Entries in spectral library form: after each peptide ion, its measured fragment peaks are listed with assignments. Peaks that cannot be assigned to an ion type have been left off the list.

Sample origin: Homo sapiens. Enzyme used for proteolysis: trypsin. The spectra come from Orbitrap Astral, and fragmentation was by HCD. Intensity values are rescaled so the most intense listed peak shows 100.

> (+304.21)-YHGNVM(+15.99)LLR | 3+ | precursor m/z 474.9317
110.071 100 immonium H
112.087 4 immonium R-NH3
136.075 11 immonium Y
158.092 9 y1-NH3
172.072 6 internal GN
175.119 21 y1
195.088 5 internal HG
271.177 5 y2-NH3
288.201 8 y2
303.172 47 b2²⁺
305.213 12 intact tag
331.682 46 b3²⁺
388.706 38 b4²⁺
401.286 13 y3
438.238 11 b5²⁺
440.282 9 a1
453.599 17 precursor-CH4SO³⁺
468.278 94 b1
468.930 4 precursor-H2O³⁺
469.256 10 precursor-NH3³⁺
484.322 33 y4-CH4SO
511.756 12 b6²⁺
548.320 8 y4
583.393 23 y5-CH4SO
605.338 7 b2
662.362 5 b3
697.434 11 y6-CH4SO
754.456 33 y7-CH4SO
761.438 3 y6
776.400 4 b4
818.458 4 y7
891.518 9 y8-CH4SO
Probability correct: 0.99

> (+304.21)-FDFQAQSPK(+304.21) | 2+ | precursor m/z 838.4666
120.081 5 immonium F
200.103 4 internal QA
305.216 15 intact tag
391.160 4 internal DFQ
424.285 10 a1
451.324 17 y1
452.280 21 b1
548.371 100 y2
567.307 78 b2
617.392 4 y3-H2O
635.404 30 y3
686.380 15 a3
714.378 23 b3
746.442 3 y4-NH3
763.466 20 y4
814.445 5 a4
834.499 17 y5
842.435 37 b4
885.479 7 a5
913.473 32 b5
962.559 5 y6
1013.537 3 a6
1041.529 37 b6
1109.629 3 y7
1110.549 4 b7-H2O
1128.579 22 b7
1224.654 5 y8
Probability correct: 0.99

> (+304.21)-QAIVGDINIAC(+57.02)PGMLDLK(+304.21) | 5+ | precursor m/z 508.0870
286.121 25 internal PGM
305.212 17 intact tag
315.111 10 internal C(+57.02)PG
433.272 82 b1
451.324 100 y1
504.311 79 b2
514.233 24 internal PGMLD
530.312 16 y7-H2O²⁺
564.404 32 y2
600.362 10 b3-NH3
617.392 38 b3
619.333 32 y8²⁺
619.833 41 y8²⁺ isotope
679.426 48 y3
792.519 12 y4
888.506 34 b6
1087.638 13 a8
1115.641 15 b8
1228.738 13 b9
Probability correct: 0.99

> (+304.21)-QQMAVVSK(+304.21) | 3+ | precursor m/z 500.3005
143.118 2 internal AV-CO
171.112 2 internal AV
187.107 4 internal VS
305.215 10 intact tag
319.214 5 y3²⁺
405.275 4 a1
433.273 28 b1
451.321 45 y1
520.344 2 y2-H2O
533.334 2 a2
538.352 100 y2
561.331 78 b2
637.422 41 y3
664.379 4 a3
692.377 24 b3
735.417 17 a4
736.487 13 y4
746.380 4 b4-NH3
763.409 48 b4
834.481 3 a5
862.473 29 b5
Probability correct: 0.99